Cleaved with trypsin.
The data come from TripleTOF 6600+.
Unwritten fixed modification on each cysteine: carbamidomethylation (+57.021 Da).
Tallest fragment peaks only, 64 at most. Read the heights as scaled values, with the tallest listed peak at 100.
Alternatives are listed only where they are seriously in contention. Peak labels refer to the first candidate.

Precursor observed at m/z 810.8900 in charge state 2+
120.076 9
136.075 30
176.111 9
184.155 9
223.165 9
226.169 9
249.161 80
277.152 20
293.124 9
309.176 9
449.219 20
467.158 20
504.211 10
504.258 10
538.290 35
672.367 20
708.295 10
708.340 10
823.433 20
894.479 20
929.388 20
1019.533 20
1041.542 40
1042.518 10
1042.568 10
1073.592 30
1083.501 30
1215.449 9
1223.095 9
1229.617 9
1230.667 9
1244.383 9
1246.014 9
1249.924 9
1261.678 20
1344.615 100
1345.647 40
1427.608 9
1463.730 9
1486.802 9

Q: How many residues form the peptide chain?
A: It contains 13 residues.

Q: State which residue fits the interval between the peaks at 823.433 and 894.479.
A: The gap equals 71.046 and corresponds to alanine (A), which has a residue mass of 71.037.

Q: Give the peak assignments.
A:
imm. Y: 136.08
a2: 249.16
b2: 277.15
y4: 538.29
y6: 823.43
y7: 894.48
y8: 1041.54
b9: 1083.50
y10: 1229.62
y11: 1344.62

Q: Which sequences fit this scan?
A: YLDGMFAWVLYDK (99%)

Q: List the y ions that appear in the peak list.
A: y4, y6, y7, y8, y10 and y11.